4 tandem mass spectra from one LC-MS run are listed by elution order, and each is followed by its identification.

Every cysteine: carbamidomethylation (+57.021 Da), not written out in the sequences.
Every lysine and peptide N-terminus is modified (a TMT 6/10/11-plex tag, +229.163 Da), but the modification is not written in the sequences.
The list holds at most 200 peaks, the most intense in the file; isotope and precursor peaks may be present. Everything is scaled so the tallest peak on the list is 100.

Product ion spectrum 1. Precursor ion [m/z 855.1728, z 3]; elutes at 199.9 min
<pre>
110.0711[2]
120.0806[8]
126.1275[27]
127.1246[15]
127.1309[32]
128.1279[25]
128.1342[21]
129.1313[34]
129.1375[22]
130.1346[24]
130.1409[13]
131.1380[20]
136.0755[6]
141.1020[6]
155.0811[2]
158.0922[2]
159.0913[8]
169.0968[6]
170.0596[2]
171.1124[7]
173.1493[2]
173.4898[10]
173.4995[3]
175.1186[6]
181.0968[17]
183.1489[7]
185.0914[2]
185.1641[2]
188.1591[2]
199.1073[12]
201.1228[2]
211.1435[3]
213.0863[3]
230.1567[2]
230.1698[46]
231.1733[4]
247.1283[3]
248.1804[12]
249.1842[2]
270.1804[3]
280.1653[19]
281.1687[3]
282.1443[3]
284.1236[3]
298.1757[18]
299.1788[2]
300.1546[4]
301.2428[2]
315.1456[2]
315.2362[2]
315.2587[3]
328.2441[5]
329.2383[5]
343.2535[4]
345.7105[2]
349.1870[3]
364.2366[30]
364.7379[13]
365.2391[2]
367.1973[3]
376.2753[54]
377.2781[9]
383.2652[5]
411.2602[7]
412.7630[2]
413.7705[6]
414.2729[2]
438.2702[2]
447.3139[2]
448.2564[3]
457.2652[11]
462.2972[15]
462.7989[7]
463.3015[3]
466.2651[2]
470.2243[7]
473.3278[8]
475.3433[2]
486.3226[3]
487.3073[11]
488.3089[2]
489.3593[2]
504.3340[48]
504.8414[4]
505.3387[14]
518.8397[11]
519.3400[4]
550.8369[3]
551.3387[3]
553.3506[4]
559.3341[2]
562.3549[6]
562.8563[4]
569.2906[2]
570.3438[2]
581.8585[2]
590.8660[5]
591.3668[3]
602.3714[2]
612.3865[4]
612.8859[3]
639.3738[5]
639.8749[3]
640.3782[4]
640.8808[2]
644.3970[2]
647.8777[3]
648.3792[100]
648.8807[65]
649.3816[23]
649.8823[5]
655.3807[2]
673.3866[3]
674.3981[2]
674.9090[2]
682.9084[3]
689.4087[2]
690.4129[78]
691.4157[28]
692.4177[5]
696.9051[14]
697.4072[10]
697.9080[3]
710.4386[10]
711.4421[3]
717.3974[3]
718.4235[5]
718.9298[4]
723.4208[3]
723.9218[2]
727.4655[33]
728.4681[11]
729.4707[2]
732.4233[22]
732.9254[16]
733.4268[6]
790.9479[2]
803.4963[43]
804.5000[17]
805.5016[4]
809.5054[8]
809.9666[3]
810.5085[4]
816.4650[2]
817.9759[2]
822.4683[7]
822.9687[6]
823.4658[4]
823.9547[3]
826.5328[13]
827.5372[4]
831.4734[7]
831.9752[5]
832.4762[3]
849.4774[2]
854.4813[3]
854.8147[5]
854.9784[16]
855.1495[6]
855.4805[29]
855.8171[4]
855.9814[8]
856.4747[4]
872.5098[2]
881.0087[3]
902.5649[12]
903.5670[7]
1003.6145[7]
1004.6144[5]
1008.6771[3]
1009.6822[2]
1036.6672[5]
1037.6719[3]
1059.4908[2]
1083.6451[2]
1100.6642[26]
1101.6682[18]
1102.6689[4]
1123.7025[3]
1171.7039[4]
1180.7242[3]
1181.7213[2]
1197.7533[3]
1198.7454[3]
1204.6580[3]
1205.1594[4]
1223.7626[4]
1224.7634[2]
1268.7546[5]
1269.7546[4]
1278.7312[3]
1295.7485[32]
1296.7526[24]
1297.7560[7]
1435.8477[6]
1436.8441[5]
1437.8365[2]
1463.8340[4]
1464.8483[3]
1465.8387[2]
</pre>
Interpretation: LRLDVPISGDPAPTVIWQK
Estimated confidence: 0.99
Annotation: y1 +K 376.2753, y2 +Q 504.3340, y3 +W 690.4129, y3^2 345.7105, y4 +I 803.4963, y5 +V 902.5649, y6 +T 1003.6145, y7 +P 1100.6642, y7^2 550.8369, y8 +A 1171.7039, y9 +P 1268.7546, b1 +L 343.2535, b4 +RLD 727.4655, b4^2 364.2366, b5 +V 826.5328, b5^2 413.7705, b6^2 +P 462.2972, b7 +I 1036.6672, b7^2 518.8397, b8 +S 1123.7025, b8^2 562.3549, b9 +G 1180.7242, b9^2 590.8660, b10 +D 1295.7485, b10^2 648.3792, b11^2 +P 696.9051, b12 +A 1463.8340, b12^2 732.4233, b14^2 +PT 831.4734, b15^2 +V 881.0087, y2-18 486.3226, y2-17 487.3073, y3-17 673.3866, y7-17 1083.6451, b4-17 710.4386, b5-17 809.5054, b8-18^2 553.3506, b9-18^2 581.8585, b10-17 1278.7312, b10-18^2 639.3738, b12-18^2 723.4208, b14-18^2 822.4683, a1 315.2587, a7 1008.6771, a12 1435.8477, int. PA-28 141.1020, int. PA 169.0968, int. PT-28 171.1124, int. PT-18 181.0968, int. PI-28 183.1489, int. DP-28 185.0914, int. PT 199.1073, int. IS 201.1228, int. PI 211.1435, int. DP 213.0863, int. PIS-18 280.1653, int. DPA 284.1236, int. PIS 298.1757, int. WQ 315.1456, int. PAPT 367.1973, int. PTVI 411.2602, int. PAPTV 466.2651, int. PISGD 470.2243, imm W 159.0913, intact tag 230.1698, reporter 126.1275, reporter 127.1246, reporter 127.1309, reporter 128.1279, reporter 128.1342, reporter 129.1313, reporter 129.1375, reporter 130.1346, reporter 130.1409, reporter 131.1380, intact tag iso1 231.1733, int. PIS-18 iso1 281.1687, int. PIS iso1 299.1788, b4^2 iso1 364.7379, b4^2 iso2 365.2391, y1 iso1 377.2781, b5^2 iso1 414.2729, b6^2 iso1 462.7989, b6^2 iso2 463.3015, y2-17 iso1 488.3089, y2 iso1 505.3387, b7^2 iso1 519.3400, y7^2 iso1 551.3387, b8^2 iso1 562.8563, b9^2 iso1 591.3668, b10-18^2 iso1 639.8749, b10-18^2 iso2 640.3782, b10-18^2 iso3 640.8808, b10^2 iso1 648.8807, b10^2 iso2 649.3816, b10^2 iso3 649.8823, y3 iso1 691.4157, y3 iso2 692.4177, b11^2 iso1 697.4072, b11^2 iso2 697.9080, b4-17 iso1 711.4421, b12-18^2 iso1 723.9218, b4 iso1 728.4681, b4 iso2 729.4707, b12^2 iso1 732.9254, b12^2 iso2 733.4268, y4 iso1 804.5000, y4 iso2 805.5016, b5-17 iso1 810.5085, b14-18^2 iso1 822.9687, b14-18^2 iso2 823.4658, b5 iso1 827.5372, b14^2 iso1 831.9752, b14^2 iso2 832.4762, y5 iso1 903.5670, y6 iso1 1004.6144, a7 iso1 1009.6822, b7 iso1 1037.6719, y7 iso1 1101.6682, y7 iso2 1102.6689, b9 iso1 1181.7213, y9 iso1 1269.7546, b10 iso1 1296.7526, b10 iso2 1297.7560, a12 iso1 1436.8441, a12 iso2 1437.8365, b12 iso1 1464.8483

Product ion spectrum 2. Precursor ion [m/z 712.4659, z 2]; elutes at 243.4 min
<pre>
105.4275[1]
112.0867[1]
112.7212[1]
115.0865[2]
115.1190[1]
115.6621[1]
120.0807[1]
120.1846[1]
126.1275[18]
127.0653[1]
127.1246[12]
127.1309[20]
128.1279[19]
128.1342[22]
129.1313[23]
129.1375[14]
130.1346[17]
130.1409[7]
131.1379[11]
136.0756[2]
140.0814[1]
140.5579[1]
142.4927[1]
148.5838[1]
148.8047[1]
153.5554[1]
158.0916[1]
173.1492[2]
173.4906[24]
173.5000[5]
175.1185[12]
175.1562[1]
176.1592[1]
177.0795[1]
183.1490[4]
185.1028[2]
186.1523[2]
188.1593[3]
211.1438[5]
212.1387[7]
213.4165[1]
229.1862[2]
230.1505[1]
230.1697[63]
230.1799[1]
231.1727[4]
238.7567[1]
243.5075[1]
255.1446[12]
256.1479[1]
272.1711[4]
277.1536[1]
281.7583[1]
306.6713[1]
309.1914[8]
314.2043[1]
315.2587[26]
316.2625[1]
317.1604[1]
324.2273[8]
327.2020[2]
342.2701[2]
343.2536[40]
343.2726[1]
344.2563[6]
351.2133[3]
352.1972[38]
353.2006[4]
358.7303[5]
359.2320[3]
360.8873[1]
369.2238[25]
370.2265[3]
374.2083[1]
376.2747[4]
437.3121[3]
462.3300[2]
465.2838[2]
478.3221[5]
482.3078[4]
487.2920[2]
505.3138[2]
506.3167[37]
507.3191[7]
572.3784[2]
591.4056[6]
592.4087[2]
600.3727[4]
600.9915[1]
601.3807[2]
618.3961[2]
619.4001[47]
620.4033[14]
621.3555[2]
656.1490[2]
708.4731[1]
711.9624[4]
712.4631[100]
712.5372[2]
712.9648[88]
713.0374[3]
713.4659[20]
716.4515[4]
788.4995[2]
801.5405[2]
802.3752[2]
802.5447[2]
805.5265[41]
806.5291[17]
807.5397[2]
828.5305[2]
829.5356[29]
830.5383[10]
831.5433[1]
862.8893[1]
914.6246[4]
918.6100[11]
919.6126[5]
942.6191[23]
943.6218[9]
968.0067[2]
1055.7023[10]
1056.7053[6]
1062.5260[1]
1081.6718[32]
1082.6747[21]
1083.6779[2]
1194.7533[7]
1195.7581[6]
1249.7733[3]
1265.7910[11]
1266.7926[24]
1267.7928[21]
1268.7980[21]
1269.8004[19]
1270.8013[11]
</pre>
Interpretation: IYLPLLLPPR
Estimated confidence: 0.99
Annotation: y1 +R 175.1185, y2 +P 272.1711, y3 +P 369.2238, y4 +L 482.3078, y6 +LL 708.4731, y7 +P 805.5265, y8 +L 918.6100, y9 +Y 1081.6718, b1 +I 343.2536, b2 +Y 506.3167, b3 +L 619.4001, b4 +P 716.4515, b5 +L 829.5356, b6 +L 942.6191, b7 +L 1055.7023, y1-17 158.0916, y2-17 255.1446, y3-18 351.2133, y3-17 352.1972, y4-17 465.2838, y7-17 788.4995, a1 315.2587, a2 478.3221, a3 591.4056, a5 801.5405, a6 914.6246, prec^2 712.4631, int. LP-28 183.1490, int. LP 211.1438, int. YL 277.1536, int. LPL 324.2273, int. YLP 374.2083, int. LPLL 437.3121, int. YLPL 487.2920, imm R-17 112.0867, imm Y 136.0756, intact tag 230.1697, reporter 126.1275, reporter 127.1246, reporter 127.1309, reporter 128.1279, reporter 128.1342, reporter 129.1313, reporter 129.1375, reporter 130.1346, reporter 130.1409, reporter 131.1379, intact tag iso1 231.1727, y2-17 iso1 256.1479, a1 iso1 316.2625, b1 iso1 344.2563, y3-17 iso1 353.2006, y3 iso1 370.2265, b2 iso1 507.3191, a3 iso1 592.4087, b3 iso1 620.4033, prec^2 iso1 712.9648, prec^2 iso2 713.4659, a5 iso1 802.5447, y7 iso1 806.5291, y7 iso2 807.5397, b5 iso1 830.5383, b5 iso2 831.5433, y8 iso1 919.6126, b6 iso1 943.6218, b7 iso1 1056.7053, y9 iso1 1082.6747, y9 iso2 1083.6779

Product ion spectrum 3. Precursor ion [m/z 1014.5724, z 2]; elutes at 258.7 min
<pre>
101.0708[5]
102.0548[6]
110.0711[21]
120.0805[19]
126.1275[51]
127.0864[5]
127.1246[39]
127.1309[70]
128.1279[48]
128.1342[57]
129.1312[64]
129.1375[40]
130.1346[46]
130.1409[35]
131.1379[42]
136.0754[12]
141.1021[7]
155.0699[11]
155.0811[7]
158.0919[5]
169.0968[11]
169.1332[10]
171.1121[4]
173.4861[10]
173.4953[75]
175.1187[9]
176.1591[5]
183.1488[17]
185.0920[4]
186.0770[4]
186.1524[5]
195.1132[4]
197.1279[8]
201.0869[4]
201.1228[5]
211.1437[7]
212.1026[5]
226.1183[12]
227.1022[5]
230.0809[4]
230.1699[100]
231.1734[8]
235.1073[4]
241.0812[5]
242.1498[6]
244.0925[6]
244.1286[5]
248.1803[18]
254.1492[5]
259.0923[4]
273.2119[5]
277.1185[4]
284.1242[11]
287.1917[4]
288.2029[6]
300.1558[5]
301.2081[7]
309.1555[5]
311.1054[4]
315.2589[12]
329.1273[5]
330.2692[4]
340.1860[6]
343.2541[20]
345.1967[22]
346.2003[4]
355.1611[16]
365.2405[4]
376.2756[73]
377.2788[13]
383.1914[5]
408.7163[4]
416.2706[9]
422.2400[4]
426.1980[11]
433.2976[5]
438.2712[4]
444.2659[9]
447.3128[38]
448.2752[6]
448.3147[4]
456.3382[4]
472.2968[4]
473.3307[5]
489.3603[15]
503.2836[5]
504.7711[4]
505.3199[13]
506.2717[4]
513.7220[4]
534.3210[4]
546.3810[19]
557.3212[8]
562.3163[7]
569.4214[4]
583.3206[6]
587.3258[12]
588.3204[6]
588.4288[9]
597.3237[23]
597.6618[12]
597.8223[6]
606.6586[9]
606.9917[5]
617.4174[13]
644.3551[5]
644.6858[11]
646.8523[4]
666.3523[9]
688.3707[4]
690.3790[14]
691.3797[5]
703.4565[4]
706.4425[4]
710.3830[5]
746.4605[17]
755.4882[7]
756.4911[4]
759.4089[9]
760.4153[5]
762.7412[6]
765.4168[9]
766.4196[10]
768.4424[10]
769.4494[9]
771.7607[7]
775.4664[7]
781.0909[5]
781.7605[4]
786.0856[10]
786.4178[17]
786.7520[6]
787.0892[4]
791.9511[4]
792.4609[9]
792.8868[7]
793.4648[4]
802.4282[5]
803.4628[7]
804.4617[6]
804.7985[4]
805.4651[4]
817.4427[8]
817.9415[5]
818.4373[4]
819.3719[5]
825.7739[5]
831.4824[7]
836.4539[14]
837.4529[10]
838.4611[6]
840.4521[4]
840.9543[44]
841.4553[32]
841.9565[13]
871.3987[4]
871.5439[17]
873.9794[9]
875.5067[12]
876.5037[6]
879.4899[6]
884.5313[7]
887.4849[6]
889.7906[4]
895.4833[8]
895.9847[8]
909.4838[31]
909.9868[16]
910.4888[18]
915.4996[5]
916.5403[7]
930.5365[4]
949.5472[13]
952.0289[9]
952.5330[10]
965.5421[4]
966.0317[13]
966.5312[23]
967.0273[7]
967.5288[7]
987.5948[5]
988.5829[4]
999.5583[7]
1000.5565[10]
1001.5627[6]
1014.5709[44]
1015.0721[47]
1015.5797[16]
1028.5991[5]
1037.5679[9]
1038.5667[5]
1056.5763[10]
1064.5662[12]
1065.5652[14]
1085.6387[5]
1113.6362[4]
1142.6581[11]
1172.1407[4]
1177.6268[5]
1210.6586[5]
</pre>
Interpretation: LEDTALQILLACPVSR
Estimated confidence: 0.90
Annotation: y1 +R 175.1187, y7 802.4282, y8 +L 915.4996, y9 +I 1028.5991, b1 +L 343.2541, b2 +E 472.2968, b3 +D 587.3258, b4 +T 688.3707, b5 +A 759.4089, b7 +LQ 1000.5565, b8 +I 1113.6362, y1-17 158.0919, a1 315.2589, a8 1085.6387, prec^2 1014.5709, imm Q 101.0708, imm E 102.0548, intact tag 230.1699, reporter 126.1275, reporter 127.1246, reporter 127.1309, reporter 128.1279, reporter 128.1342, reporter 129.1312, reporter 129.1375, reporter 130.1346, reporter 130.1409, reporter 131.1379, intact tag iso1 231.1734, b5 iso1 760.4153, b7 iso1 1001.5627, prec^2 iso1 1015.0721, prec^2 iso2 1015.5797

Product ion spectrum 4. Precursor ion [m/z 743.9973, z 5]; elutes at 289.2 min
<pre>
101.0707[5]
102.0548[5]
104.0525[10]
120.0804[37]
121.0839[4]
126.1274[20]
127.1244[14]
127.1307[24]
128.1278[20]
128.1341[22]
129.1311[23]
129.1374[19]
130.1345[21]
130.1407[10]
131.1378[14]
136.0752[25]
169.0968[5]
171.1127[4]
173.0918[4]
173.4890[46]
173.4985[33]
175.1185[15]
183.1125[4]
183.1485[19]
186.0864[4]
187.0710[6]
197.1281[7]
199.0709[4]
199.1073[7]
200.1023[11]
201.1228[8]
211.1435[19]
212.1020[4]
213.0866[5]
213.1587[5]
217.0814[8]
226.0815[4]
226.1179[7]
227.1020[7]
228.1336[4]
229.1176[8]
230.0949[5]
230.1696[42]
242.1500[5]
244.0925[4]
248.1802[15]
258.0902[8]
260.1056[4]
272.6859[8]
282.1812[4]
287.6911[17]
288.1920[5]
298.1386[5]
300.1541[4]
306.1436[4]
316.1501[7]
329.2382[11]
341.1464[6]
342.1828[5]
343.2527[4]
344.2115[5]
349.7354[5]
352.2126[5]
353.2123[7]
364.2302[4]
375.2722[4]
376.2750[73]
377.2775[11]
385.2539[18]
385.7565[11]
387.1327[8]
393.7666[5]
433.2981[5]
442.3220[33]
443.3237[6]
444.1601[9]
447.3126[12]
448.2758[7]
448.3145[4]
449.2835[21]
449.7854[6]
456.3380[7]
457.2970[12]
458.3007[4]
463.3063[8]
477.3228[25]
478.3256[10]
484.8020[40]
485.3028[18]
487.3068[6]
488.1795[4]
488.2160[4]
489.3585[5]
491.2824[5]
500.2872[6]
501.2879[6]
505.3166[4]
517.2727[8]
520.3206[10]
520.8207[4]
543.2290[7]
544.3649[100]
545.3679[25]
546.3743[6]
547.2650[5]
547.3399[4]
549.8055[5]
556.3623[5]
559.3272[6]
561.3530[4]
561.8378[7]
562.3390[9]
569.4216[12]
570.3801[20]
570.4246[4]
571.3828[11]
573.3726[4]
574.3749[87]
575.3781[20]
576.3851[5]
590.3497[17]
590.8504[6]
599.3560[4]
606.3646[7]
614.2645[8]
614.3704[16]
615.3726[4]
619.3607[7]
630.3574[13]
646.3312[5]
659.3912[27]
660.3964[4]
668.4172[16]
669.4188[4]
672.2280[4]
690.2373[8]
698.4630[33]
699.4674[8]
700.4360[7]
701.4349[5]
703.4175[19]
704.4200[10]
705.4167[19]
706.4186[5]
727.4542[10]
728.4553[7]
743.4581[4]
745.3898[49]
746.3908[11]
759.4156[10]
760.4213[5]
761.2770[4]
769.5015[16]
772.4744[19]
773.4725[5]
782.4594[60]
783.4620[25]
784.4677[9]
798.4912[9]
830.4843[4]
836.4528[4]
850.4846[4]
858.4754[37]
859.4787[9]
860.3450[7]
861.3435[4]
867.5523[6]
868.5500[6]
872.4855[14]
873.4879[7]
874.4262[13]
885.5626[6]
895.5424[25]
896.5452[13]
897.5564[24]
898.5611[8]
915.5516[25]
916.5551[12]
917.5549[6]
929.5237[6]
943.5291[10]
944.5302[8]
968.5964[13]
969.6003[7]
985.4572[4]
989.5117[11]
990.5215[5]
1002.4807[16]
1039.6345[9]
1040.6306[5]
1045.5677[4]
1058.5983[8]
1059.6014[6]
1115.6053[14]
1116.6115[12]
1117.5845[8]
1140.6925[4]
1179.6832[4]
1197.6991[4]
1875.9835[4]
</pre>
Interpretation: VLPENIYGIGEPCETSDAVLVSEVPLMPTK
Estimated confidence: 0.90
Annotation: y1 +K 376.2750, y2 +T 477.3228, y3 +P 574.3749, y3^2 287.6911, y4 +M 705.4167, y4^2 353.2123, y6 +PL 915.5516, b1 +V 329.2382, b2 +L 442.3220, b4 +PE 668.4172, b5 +N 782.4594, b6 +I 895.5424, b7 +Y 1058.5983, y3-18 556.3623, a6 867.5523, int. GIG 228.1336, int. VSE-18 298.1386, int. IGE 300.1541, int. VSE 316.1501, int. PEN 341.1464, int. PLM 342.1828, int. EPC 387.1327, int. PCET 488.1795, int. PCETSD 690.2373, imm E 102.0548, imm M 104.0525, imm Y 136.0752, intact tag 230.1696, reporter 126.1274, reporter 127.1244, reporter 127.1307, reporter 128.1278, reporter 128.1341, reporter 129.1311, reporter 129.1374, reporter 130.1345, reporter 130.1407, reporter 131.1378, y3^2 iso1 288.1920, y1 iso1 377.2775, b2 iso1 443.3237, y2 iso1 478.3256, y3 iso1 575.3781, y3 iso2 576.3851, b4 iso1 669.4188, y4 iso1 706.4186, b5 iso1 783.4620, b5 iso2 784.4677, a6 iso1 868.5500, b6 iso1 896.5452, y6 iso1 916.5551, y6 iso2 917.5549, b7 iso1 1059.6014

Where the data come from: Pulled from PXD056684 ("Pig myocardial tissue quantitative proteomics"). The analysed material came from Sus scrofa domesticus. Experimental condition: strain: Large White; material: myocardial tissue. Proteins were proteolysed with trypsin. Spectra were acquired by HCD fragmentation; the instrument was Orbitrap Fusion.